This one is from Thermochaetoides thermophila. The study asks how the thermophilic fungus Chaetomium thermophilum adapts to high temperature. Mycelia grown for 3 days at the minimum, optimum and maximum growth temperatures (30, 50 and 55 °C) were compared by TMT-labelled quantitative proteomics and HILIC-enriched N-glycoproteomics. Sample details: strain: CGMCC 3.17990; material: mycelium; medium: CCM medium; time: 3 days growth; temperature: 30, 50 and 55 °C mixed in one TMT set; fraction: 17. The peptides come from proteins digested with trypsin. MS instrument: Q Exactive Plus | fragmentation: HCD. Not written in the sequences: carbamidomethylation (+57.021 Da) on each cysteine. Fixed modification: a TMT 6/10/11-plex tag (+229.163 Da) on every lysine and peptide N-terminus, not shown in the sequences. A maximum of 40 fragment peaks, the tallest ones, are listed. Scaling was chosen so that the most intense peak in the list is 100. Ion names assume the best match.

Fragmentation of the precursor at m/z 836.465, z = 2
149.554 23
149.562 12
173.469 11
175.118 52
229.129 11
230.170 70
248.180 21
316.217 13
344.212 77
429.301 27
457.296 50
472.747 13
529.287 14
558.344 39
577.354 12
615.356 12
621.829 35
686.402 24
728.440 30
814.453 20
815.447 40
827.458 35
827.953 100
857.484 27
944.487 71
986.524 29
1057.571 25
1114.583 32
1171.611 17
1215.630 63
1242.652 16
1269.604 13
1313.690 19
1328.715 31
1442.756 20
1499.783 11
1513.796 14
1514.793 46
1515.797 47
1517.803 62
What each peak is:
175.118 → y1
615.356 → y6
728.440 → y7
857.484 → y8
986.524 → y9
1114.583 → y10
1215.630 → y11
1328.715 → y12
344.212 → b1
457.296 → b2
558.344 → b3
686.402 → b4
815.447 → b5
944.487 → b6
1057.571 → b7
1171.611 → b8
1242.652 → b9
1313.690 → b10
229.129 → y2-NH3
316.217 → a1
429.301 → a2
827.458 → precursor-H2O²⁺
827.953 → precursor-NH3²⁺
230.170 → intact tag
Candidate: NLTQEEINAALAR
Confidence in the match: 0.99
Other possibilities: none
Mods: only the fixed ones
Elemental formula: C68[13C]4H123N20[15N]O24
Bonds covered: 11 of 12
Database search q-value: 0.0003
Taxon: Chaetomium thermophilum